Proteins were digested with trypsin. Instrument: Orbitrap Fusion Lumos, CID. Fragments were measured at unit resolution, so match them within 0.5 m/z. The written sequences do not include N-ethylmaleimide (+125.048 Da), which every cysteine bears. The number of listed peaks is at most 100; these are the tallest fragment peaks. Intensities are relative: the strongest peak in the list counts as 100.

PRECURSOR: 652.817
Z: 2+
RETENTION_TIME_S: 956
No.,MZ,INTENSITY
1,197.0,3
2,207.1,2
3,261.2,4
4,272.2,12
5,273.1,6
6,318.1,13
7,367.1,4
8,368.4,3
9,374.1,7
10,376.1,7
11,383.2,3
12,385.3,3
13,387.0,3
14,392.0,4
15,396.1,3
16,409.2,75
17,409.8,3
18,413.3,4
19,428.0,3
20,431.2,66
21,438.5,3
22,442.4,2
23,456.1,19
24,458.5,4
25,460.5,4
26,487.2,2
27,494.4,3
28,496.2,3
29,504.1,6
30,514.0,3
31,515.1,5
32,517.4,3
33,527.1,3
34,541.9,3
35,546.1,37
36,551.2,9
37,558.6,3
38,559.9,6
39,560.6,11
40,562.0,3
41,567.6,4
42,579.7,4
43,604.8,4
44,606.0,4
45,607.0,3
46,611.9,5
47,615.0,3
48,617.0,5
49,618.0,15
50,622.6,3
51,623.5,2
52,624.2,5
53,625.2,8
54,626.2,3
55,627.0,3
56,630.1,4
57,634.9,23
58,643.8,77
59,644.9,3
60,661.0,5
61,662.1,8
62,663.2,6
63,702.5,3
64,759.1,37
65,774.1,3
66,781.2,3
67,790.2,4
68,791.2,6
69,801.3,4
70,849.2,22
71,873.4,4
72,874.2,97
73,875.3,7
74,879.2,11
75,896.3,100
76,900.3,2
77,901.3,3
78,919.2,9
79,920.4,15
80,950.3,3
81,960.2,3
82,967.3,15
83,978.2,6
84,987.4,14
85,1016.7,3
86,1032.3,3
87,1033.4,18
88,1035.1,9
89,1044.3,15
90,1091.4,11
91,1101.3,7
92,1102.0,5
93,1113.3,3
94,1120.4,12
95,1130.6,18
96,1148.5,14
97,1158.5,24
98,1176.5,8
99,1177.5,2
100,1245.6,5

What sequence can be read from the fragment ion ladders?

Precursor record: m/z 652.817 | charge 2+ | neutral mass 1303.619 Da.

The y ions, taken from the C-terminus, build up from water plus a proton (19.018):
y ion 261.2: +242.2 = a gap that could be E + L/I, or K/Q + N
y ion 318.1: +56.9 = G
y ion 431.2: +113.1 = L/I
y ion 546.1: +114.9 = D
y ion 849.2: +303.1 = a gap that could be F + R, or M(+15.99) + R
y ion 978.2: +129.0 = E
y ion 1091.4: +113.2 = L/I
Last y ion to whole peptide (MH+): 213.2 = a gap that could be G + R, or N + V

b ladder as read from the N-terminus, with a proton (1.007) as the base:
b ion 456.1: +455.1 = a stretch that the mass alone does not identify
b ion 759.1: +303.0 = a gap that could be F + R, or M(+15.99) + R
b ion 874.2: +115.1 = D
b ion 987.4: +113.2 = L/I
b ion 1044.3: +56.9 = G
b ion 1101.3: +57.0 = G
b ion 1158.5: +57.2 = G
Taking water and the last b ion from MH+ leaves 128.1 = K/Q

Combined: [213.2 Da]LE[303.0 Da]DLGGG(K/Q). These steps give only the mass of each gap. Each L may be isoleucine.

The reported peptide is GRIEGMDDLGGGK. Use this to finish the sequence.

213.2 Da is GR, whose residues add up to 213.123.
303.0 Da is GMD, whose residues add up to 303.089.
Peptide mass: 1303.619 Da (calculated).

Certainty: almost certain, 99%
Fragment matches: 197.0 b2-NH3+ | 261.2 y3+ | 318.1 y4+ | 431.2 y5+ | 456.1 b4+ | 496.2 b5-NH3+ | 546.1 y6+ | 551.2 b11++ | 643.8 precursor-H2O++ | 759.1 b7+ | 849.2 y9+ | 874.2 b8+ | 875.3 b8+ 13C | 978.2 y10+ | 987.4 b9+ | 1044.3 b10+ | 1091.4 y11+ | 1101.3 b11+ | 1158.5 b12+